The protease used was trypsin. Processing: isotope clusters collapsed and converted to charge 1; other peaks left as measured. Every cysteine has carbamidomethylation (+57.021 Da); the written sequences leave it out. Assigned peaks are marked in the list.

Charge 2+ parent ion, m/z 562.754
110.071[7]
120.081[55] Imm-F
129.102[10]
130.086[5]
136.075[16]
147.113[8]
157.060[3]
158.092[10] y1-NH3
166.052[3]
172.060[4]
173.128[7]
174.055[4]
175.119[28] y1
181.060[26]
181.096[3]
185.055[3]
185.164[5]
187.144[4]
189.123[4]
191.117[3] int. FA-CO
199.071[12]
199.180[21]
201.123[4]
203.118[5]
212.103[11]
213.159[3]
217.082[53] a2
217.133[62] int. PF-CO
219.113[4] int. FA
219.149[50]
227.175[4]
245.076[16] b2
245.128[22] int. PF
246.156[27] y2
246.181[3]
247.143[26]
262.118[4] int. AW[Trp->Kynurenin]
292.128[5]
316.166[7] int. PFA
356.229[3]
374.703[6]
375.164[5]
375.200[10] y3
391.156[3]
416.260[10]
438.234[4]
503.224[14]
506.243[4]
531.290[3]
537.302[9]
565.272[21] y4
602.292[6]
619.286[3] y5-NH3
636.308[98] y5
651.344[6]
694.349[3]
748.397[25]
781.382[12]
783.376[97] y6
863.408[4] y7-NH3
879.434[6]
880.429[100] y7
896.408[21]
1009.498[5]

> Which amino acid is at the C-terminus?
R, arginine.

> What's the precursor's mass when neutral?
Applying (m/z − 1.00728) × 2 yields 1123.493 Da.

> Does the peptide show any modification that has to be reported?
Yes, record oxidation to kynurenine on W6.

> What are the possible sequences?
DEPFAW[Trp->Kynurenin]EAR
Probability correct: 90%

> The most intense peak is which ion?
m/z 880.429 is labelled y7, which refers to the last 7 residues (PFAWEAR), charge 1+.

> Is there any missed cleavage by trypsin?
No missed cleavages.